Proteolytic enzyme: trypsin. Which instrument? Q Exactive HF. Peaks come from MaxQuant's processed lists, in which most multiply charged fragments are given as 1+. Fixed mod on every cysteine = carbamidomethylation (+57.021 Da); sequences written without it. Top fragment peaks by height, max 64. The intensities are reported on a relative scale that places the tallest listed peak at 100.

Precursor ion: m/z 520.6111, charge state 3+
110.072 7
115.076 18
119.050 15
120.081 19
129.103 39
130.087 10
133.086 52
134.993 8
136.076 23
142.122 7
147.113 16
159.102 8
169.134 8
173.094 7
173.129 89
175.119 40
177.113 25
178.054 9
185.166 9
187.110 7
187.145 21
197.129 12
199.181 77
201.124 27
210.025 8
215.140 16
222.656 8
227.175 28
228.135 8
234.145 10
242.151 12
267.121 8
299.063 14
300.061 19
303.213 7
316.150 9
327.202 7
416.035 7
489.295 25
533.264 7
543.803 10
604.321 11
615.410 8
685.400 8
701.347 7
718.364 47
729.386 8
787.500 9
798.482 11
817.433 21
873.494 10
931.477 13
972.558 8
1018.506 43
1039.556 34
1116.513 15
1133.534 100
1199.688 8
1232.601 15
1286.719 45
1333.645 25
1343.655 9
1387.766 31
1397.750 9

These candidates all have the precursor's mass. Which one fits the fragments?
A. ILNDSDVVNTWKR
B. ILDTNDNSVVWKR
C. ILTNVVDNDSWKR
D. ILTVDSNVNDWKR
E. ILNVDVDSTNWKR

D

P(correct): 99%
Matched peaks: y1 = 175.119 | y2 = 303.213 | y3 = 489.295 | y4 = 604.321 | y5 = 718.364 | y6 = 817.433 | y7 = 931.477 | y8 = 1018.506 | y9 = 1133.534 | y10 = 1232.601 | y11 = 1333.645 | b2 = 227.175 | y9-NH3 = 1116.513 | a2 = 199.181 | int. TVD = 316.150